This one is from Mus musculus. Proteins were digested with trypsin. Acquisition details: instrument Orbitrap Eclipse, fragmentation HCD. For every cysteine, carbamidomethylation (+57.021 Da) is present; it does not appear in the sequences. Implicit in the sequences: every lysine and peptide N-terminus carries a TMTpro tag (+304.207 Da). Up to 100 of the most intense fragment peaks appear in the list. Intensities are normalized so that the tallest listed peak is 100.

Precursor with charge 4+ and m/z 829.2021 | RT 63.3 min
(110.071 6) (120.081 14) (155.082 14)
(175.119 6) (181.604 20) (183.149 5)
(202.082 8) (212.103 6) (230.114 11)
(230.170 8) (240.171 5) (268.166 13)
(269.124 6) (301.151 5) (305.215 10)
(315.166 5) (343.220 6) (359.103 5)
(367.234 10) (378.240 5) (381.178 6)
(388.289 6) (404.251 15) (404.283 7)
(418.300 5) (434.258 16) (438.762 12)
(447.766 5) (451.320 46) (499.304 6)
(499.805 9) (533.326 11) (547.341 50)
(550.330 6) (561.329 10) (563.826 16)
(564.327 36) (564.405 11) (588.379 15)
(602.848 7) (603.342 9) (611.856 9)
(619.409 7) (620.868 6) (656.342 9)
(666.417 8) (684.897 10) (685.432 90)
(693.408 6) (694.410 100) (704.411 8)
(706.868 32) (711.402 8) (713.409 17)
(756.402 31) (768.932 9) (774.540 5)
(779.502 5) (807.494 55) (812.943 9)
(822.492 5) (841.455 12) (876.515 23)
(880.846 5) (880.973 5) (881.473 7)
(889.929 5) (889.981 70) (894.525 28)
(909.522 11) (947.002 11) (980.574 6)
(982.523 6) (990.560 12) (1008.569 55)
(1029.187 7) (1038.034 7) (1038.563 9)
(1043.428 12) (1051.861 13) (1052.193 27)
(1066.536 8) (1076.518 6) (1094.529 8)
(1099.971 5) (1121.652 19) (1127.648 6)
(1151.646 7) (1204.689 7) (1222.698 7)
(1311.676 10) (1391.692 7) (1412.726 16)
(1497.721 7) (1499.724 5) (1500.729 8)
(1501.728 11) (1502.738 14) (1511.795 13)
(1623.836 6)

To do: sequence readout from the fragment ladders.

The uncharged mass of the precursor at m/z 829.2021 (4+) is 3312.779 Da.

y ions in order from the C-terminus, measured from water plus a proton (19.018):
y1 451.320: +432.302 = K(+304.21)
y2 588.379: +137.059 = H
y3 685.432: +97.053 = P
y4 822.492: +137.060 = H
y5 909.522: +87.030 = S
y6 1038.563: +129.041 = E
y7 1151.646: +113.083 = L/I
y8 1311.676: +160.030 = C(+57.02)
y9 1412.726: +101.050 = T
y10 1511.795: +99.069 = V
From the last y ion to the whole peptide (MH+): 1801.99 = an open gap

The b ladder begins at 1.007 (a proton) and is read from the N-terminus:
b1 434.258: +433.251 = E with the terminal +304.21
b2 547.341: +113.083 = L/I
b3 694.410: +147.069 = F
b4 807.494: +113.084 = L/I
b5 894.525: +87.031 = S
b6 1008.569: +114.044 = N
b7 1121.652: +113.083 = L/I
b8 1222.698: +101.046 = T

Given the precursor mass, the b ion at 1222.698 and the y ion at 1511.795 break bonds that are 580.30 apart: an open gap

Combined: ELFLSNLT<gap 580.30>VTCLESHPHK. These steps give only the mass of each gap. L = Leu or Ile.

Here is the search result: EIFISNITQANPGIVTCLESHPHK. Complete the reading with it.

The gap of 580.30 is QANPGI, calculated 580.297.
The whole peptide comes to 3312.779 Da, against 3312.779 measured.

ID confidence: high
Fragment assignments: H immonium (110.071), F immonium (120.081), int(PG) (155.082), int(SN) (202.082), int(NP) (212.103), int(TQ) (230.114), int(PGI) (268.166), int(NPG) (269.124), int(TQA) (301.151), whole tag (305.215), int(ISN) (315.166), y3^2 (343.220), int(PGIV) (367.234), b1 (434.258), y1 (451.320), b2 (547.341), y2 (588.379), y8^2 (656.342), a3 (666.417), y3 (685.432), b3 (694.410), y9^2 (706.868), y10^2 (756.402), a4 (779.502), b4 (807.494), y11^2 (812.943), y4 (822.492), y12^2 (841.455), b5-H2O (876.515), y13-H2O^2 (880.973), y13-NH3^2 (881.473), y13^2 (889.981), b5 (894.525), y5 (909.522), y14^2 (947.002), a6 (980.574), y15^2 (982.523), b6-H2O (990.560), b6 (1008.569), y16-NH3^2 (1038.034), y6 (1038.563), b7 (1121.652), y7 (1151.646), b8-H2O (1204.689), b8 (1222.698), y8 (1311.676), y9 (1412.726), y10 (1511.795)